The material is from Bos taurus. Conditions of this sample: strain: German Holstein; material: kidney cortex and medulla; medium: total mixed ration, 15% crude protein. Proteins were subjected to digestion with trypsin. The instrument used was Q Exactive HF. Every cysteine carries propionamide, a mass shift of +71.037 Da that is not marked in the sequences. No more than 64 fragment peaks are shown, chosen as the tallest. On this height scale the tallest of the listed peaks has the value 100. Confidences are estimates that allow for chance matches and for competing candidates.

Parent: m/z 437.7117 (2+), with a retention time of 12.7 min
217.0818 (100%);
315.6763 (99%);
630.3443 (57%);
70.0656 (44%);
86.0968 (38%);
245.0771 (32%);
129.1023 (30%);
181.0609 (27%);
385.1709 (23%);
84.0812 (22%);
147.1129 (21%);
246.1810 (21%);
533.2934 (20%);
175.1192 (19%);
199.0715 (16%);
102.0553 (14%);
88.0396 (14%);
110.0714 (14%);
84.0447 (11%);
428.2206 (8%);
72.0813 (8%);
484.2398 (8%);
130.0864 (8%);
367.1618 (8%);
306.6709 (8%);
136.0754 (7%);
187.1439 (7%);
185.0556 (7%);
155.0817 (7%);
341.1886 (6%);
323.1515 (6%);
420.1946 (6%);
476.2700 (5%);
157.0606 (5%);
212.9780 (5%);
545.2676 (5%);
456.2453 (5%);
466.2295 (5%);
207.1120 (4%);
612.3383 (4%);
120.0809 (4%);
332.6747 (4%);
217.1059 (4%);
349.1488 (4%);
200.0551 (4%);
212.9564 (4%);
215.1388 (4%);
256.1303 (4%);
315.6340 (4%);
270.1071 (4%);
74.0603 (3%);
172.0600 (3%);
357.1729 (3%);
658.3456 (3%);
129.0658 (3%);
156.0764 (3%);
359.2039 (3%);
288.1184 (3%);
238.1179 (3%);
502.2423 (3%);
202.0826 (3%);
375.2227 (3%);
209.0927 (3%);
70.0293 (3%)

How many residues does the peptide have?
8 residues long.

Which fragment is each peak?
147.1129 y1, 246.1810 y2, 375.2227 y3, 476.2700 y4, 533.2934 y5, 630.3443 y6, 315.6763 y6(2+), 245.0771 b2, 129.1023 y1-H2O, 130.0864 y1-NH3, 612.3383 y6-H2O, 306.6709 y6-H2O(2+), 88.0396 a1, 217.0818 a2, 155.0817 int. PG, 238.1179 int. PGT-H2O, 256.1303 int. PGT, 270.1071 int. GTE-H2O, 288.1184 int. GTE, 385.1709 int. EPGT, 484.2398 int. PGTEV, 70.0656 imm(P), 72.0813 imm(V), 74.0603 imm(T), 84.0447 imm(E-H2O), 84.0812 imm(K-NH3), 102.0553 imm(E)

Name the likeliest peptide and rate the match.
DEPGTEVK
Certainty: firm, 99%

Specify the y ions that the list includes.
y1, y2, y3, y4, y5 and y6.

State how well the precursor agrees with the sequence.
By calculation the m/z is 437.7113, which means an error of +1.0 ppm.

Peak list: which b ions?
b2.

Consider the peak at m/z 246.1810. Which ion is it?
That's y2 at m/z 246.1810, in other words the last 2 residues (VK), charge 1+.